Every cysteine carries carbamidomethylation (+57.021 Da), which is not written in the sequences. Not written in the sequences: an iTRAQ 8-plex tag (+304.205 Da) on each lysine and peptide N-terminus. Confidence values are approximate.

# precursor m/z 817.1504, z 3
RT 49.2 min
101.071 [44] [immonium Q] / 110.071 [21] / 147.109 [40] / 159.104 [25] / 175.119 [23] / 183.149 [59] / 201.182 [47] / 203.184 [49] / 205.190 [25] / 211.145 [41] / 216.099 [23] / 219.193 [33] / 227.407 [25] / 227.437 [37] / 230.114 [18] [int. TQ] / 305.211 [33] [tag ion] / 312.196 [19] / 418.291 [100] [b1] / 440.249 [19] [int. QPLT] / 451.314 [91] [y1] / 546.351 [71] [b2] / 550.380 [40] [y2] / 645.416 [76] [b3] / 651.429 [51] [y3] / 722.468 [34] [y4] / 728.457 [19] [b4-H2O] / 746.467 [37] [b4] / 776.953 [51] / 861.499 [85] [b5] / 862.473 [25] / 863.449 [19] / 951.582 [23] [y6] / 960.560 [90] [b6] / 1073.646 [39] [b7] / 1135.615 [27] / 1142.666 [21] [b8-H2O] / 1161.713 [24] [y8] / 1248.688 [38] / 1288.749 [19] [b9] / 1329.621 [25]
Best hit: LQVTN[Deamidated]VLSQPLTQATVK (prob. 0.99)
Modified residues: deamidation on N5
Monoisotopic mass: 2448.4413 Da
Precursor error: -4.9 ppm
Explained intensity: 59%
Bond coverage: 13 of 16
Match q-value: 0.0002
Neutral mass: 2448.429 Da

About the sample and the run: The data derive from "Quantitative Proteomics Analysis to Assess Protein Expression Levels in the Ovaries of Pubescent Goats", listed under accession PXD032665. The origin of the sample is Capra hircus. Conditions of this sample: strain: Anhui white goat; material: ovary; itraq mix: prepubertal and pubertal ovaries. Peptides were produced with trypsin as the protease. The instrument used was Q Exactive HF.